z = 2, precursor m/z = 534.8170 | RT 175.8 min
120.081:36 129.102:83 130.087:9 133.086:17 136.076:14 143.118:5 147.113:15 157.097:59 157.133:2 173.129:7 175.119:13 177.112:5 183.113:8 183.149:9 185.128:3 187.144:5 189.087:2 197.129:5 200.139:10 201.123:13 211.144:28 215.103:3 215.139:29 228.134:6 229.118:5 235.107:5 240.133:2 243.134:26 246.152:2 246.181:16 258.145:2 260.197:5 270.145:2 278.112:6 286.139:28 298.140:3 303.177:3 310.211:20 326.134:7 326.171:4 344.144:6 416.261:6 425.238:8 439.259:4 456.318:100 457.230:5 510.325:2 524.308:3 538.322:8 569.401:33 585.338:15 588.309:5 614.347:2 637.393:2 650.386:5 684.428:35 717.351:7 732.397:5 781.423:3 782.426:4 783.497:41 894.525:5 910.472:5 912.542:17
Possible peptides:
#1 (carb)-LEVDIPLVK | near certain
Modified residues: carbamylation on the N-terminus | Formula: C49H85N11O15 | Calculated monoisotopic mass: 1067.6227 Da | Mass error: -3.0 ppm | Protein: Eukaryotic translation initiation factor 4 gamma 2 (EIF4G2, P78344) | Residues: 632-640 | Organism: Homo sapiens | Observed mass: 1067.619 Da
Labelled peaks:
120.081 36 unknown
129.102 83 a1+
130.087 9 y1-NH3+
133.086 17 unknown
136.076 14 unknown
143.118 5 unknown
147.113 15 y1+
157.097 59 b1+
157.133 2 unknown
173.129 7 unknown
175.119 13 unknown
177.112 5 unknown
183.113 8 unknown
183.149 9 IP-CO internal
185.128 3 unknown
187.144 5 unknown
189.087 2 unknown
197.129 5 unknown
200.139 10 unknown
201.123 13 EV-CO internal
211.144 28 IP internal
215.103 3 VD internal
215.139 29 unknown
228.134 6 unknown
229.118 5 EV internal
235.107 5 unknown
240.133 2 unknown
243.134 26 unknown
246.152 2 unknown
246.181 16 y2+
258.145 2 a2+
260.197 5 unknown
270.145 2 unknown
278.112 6 unknown
286.139 28 b2+
298.140 3 unknown
303.177 3 unknown
310.211 20 PLV internal
326.134 7 EVD-H2O internal
326.171 4 DIP internal
344.144 6 EVD internal
416.261 6 unknown
425.238 8 VDIP internal
439.259 4 unknown
456.318 100 y4+
457.230 5 EVDI internal
510.325 2 unknown
524.308 3 unknown
538.322 8 unknown
569.401 33 y5+
585.338 15 unknown
588.309 5 unknown
614.347 2 unknown
637.393 2 unknown
650.386 5 unknown
684.428 35 y6+
717.351 7 unknown
732.397 5 unknown
781.423 3 unknown
782.426 4 unknown
783.497 41 y7+
894.525 5 y8-H2O+
910.472 5 unknown
912.542 17 y8+

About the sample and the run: The analysed material came from Homo sapiens. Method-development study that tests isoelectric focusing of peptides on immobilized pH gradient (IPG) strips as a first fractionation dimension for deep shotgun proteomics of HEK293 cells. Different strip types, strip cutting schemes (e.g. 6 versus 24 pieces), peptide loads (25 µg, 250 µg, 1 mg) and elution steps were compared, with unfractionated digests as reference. Sample details: run type: fraction series; strain: HEK293; material: cells; dose: 250 µg peptide; fraction: 01. Digestion protease: trypsin. Fragmentation: HCD.